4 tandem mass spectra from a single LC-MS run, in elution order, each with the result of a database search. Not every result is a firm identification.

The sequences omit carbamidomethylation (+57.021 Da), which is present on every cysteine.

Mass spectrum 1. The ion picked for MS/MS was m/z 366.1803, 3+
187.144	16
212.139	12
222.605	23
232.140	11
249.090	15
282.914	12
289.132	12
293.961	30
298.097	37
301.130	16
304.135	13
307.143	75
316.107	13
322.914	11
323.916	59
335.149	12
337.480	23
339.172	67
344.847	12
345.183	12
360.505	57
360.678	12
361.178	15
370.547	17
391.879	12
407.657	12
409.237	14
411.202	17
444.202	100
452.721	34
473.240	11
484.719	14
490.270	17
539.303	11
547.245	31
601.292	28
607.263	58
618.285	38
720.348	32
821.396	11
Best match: KM[+15.9949]TLYHCK
Est. probability: 99%
Could also be: n/a
Modified residues: oxidation on M2; Formula: C47H77N13O13S2; Calculated mass: 1095.5205 Da
Labelled peaks: 444.202: y3, 307.143: y2, 607.263: y4, 360.505: p-NH3+++, 298.097: HC internal, 452.721: y7-CH4SO++, 720.348: y5, 222.605: y3++, 411.202: y6++, 490.270: b4, 301.130: YH internal, 249.090: M[+15.9949]T internal, 484.719: y7++, 304.135: y4++, 360.678: y5++, 212.139: b2-CH4SO, 345.183: p-CH4SO+++ isotope, 289.132: y2-H2O, 344.847: p-CH4SO+++, 821.396: y6, 473.240: b4-NH3

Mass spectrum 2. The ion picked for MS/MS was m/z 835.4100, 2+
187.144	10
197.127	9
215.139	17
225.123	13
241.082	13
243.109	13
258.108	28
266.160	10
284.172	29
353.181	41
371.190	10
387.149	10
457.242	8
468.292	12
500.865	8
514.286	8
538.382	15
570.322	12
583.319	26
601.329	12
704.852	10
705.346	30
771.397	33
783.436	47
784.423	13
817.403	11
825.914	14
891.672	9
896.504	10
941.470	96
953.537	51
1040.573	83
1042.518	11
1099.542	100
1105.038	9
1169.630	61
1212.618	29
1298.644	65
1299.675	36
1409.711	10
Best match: ELQEESGLTVDALHK picked at isotope +1
Est. probability: 90%
Could also be: n/a
Modified residues: none; Formula: C71H117N19O27; Calculated mass: 1667.8366 Da
Labelled peaks: 1040.573: y10, 1298.644: y12, 1169.630: y11, 953.537: y9, 783.436: y7, 353.181: b3-H2O, 705.346: y13-NH3++, 284.172: y2, 258.108: QE internal, 583.319: y5, 215.139: a2, 825.914: p-H2O++, 225.123: b2-H2O, 468.292: y4, 896.504: y8, 704.852: y13-H2O++, 371.190: b3, 387.149: QEE internal, 266.160: y2-H2O

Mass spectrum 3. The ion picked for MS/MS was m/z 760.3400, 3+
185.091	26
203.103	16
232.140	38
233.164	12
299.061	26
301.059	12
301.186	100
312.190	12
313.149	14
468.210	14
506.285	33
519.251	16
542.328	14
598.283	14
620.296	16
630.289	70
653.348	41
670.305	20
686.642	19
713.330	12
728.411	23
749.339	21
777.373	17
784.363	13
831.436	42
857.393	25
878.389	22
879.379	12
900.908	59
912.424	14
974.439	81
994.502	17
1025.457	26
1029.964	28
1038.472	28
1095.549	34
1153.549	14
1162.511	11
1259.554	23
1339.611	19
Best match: TTQFSCTLGEKFEETTADGR picked at isotope +1
Est. probability: 90%
Could also be: n/a
Modified residues: only the fixed ones; Formula: C95H148N26O37S; Calculated mass: 2277.0219 Da
Labelled peaks: 974.439: y17++, 900.908: y16++, 232.140: y2, 1038.472: y18++, 1029.964: y18-NH3++, 1025.457: y9, 185.091: b2-H2O, 857.393: y15++, 878.389: y8, 749.339: y7, 670.305: y12++, 1339.611: y12, 777.373: y14++, 620.296: y6, 519.251: y5, 203.103: b2, 313.149: b3-H2O, 1153.549: y10

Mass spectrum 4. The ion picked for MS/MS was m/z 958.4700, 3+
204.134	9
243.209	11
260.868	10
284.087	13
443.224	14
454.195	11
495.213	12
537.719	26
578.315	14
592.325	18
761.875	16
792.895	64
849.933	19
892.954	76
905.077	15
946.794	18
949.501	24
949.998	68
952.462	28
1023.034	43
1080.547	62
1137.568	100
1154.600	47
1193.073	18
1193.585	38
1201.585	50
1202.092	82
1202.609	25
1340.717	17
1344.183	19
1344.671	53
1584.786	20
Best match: GQDGLQNDFLSISEDVPRPPDTVSTGK picked at isotope +1
Est. probability: 50%
Could also be: GQ[+0.9840]DGLQNDFLSISEDVPRPPDTVSTGK (25%); GQDGLQ[+0.9840]NDFLSISEDVPRPPDTVSTGK (15%)
Labelled peaks (best match): 1137.568: y21++, 1202.092: y22++ isotope, 892.954: y17++, 949.998: y18++ isotope, 792.895: y15++, 1080.547: y20++, 1201.585: y22++, 1154.600: y11, 1023.034: y19++, 1193.585: y22-NH3++ isotope, 952.462: p-NH3+++, 949.501: y18++, 1584.786: y15, 1344.183: y25++, 592.325: y6, 1193.073: y22-NH3++, 284.087: b3-NH3, 454.195: b5-NH3, 204.134: y2

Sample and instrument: This sample is of Homo sapiens origin. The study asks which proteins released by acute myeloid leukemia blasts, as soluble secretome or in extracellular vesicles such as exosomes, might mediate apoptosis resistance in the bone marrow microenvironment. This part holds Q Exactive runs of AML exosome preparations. Conditions of this sample: material: exosomes (extracellular vesicles) from AML blasts; clinical group: acute myeloid leukemia; method: LC-MS/MS, Q Exactive. The proteins were cleaved with trypsin. Precursors were fragmented using HCD.